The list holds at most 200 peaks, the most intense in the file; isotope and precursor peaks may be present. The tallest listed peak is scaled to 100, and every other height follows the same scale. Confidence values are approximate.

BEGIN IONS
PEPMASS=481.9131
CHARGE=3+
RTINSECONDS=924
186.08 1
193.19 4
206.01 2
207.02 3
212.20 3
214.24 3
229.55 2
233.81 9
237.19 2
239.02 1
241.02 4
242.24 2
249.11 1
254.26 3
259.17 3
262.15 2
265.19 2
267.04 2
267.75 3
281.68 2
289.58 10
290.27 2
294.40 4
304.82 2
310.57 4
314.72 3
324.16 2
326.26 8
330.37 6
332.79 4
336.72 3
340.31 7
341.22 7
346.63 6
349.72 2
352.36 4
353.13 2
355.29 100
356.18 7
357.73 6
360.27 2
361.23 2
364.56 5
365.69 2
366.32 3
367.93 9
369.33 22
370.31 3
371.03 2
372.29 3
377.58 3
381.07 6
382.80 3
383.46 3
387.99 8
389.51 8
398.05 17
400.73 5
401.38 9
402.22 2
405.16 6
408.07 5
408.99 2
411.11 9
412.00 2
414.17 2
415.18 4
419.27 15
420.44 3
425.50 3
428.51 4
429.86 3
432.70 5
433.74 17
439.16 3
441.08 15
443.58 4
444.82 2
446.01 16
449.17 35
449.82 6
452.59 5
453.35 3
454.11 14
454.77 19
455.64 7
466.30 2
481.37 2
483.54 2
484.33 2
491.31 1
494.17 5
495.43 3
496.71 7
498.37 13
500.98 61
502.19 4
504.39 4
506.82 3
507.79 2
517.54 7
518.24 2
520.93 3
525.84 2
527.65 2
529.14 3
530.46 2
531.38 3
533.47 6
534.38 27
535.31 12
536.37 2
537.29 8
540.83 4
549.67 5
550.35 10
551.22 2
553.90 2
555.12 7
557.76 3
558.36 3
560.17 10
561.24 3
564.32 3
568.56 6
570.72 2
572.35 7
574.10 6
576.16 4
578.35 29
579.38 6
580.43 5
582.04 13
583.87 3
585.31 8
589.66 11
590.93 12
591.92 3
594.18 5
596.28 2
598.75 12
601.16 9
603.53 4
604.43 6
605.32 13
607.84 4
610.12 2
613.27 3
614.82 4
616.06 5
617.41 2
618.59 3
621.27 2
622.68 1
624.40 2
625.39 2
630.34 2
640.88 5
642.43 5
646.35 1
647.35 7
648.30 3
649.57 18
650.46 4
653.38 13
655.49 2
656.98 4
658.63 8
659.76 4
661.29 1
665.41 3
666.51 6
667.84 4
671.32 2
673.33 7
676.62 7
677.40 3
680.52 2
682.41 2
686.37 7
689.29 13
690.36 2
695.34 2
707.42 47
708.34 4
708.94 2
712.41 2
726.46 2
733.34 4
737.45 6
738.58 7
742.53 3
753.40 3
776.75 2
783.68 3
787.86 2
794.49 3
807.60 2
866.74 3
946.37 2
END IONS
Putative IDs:
1. KQLGAGS[Dehydrated]IEEC[Carbamidomethyl]AAK | 55%
2. KQLGAGSIE[Dehydrated]EC[Carbamidomethyl]AAK | 5%
Identified fragments for the leading candidate:
449.17 → y4
578.35 → y5
707.42 → y6
411.11 → y7++
658.63 → y13++
624.40 → b7
369.33 → b8++
433.74 → b9++
498.37 → b5 or b10++
649.57 → b13++ or y13-H2O++
579.38 → y5 M+1
708.34 → y6 M+1

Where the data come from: The biological source of the sample is Homo sapiens. Experimental condition: material: blood plasma, immunodepleted of 14 abundant proteins. For digestion, trypsin was used. Peptides were fragmented with CID and the spectra were recorded on LTQ Orbitrap Elite. Fragments were measured at unit resolution, so match them within 0.5 m/z.